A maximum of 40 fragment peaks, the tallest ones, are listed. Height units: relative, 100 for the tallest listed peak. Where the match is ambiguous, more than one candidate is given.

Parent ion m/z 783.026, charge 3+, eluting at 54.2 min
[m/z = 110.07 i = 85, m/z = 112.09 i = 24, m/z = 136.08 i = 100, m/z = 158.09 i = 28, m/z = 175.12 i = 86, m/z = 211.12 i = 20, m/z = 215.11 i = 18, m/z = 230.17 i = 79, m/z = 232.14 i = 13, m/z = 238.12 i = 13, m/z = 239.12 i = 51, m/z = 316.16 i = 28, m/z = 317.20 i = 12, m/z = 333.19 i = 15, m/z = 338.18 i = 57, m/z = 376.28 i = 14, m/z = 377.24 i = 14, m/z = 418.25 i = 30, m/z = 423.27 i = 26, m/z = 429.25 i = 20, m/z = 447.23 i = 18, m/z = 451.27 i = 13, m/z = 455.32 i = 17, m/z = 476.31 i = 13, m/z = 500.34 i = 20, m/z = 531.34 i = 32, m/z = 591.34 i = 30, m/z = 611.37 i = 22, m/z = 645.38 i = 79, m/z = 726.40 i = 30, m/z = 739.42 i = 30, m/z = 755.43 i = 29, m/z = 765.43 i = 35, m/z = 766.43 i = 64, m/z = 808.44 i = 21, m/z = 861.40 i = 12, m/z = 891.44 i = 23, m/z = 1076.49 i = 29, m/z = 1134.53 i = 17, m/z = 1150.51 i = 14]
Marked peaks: 175.12 y1 | 1076.49 y11 | 377.24 b1 | 476.31 b2 | 591.34 b3 | 891.44 b6 | 1134.53 b8 | 158.09 y1-NH3 | 110.07 imm(H) | 112.09 imm(R-NH3) | 230.17 intact tag
Possible identities: {"[TMT6plex]-FVDQGDQDHGSGPNFGNGNR": 0.90}
Monoisotopic mass: 2346.0576 Da | Intensity explained: 33% | Cleavages seen: 7 of 19 | Protein match: SD23032p (CG32685-RC, C1C574) | Observed mass: 2346.056 Da | Order not fixed by the main ion series: Q4-D6, Q7-D8, G10-N19

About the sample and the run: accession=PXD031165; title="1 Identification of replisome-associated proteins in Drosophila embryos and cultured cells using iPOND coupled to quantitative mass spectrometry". Source species: Drosophila melanogaster. Sample conditions: extract: iPOND streptavidin pull-down of EdU-labelled nascent chromatin; multiplexed conditions: EdU pulse and thymidine chase replicates. Cleaved with trypsin. Peptides were fragmented with HCD.